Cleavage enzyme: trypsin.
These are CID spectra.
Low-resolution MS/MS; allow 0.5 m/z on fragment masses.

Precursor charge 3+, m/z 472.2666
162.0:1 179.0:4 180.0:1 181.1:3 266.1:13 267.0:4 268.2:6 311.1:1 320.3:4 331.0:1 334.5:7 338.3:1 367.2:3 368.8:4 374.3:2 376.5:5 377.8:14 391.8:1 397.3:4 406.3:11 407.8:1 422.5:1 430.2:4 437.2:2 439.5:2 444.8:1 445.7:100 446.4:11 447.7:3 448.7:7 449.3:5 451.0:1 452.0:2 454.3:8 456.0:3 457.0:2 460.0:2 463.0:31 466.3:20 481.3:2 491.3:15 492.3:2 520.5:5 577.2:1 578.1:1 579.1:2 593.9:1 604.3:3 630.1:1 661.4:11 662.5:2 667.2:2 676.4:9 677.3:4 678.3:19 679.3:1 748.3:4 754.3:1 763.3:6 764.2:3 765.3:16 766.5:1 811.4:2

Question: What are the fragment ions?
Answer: b1 367.2, y1 376.5, b4²⁺ 377.8, b5²⁺ 406.3, b6²⁺ 463.0, precursor-H2O³⁺ 466.3, b2 481.3, y2 491.3, y2 iso1 492.3, b7²⁺ 520.5, y3 604.3, y4 661.4, y4 iso1 662.5, b5 811.4

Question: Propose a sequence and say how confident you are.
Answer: [TMT6plex]-HNWSGLDK[TMT6plex]
Estimated probability: 99%

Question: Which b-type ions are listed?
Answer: b1, b2, b4, b5, b6 and b7.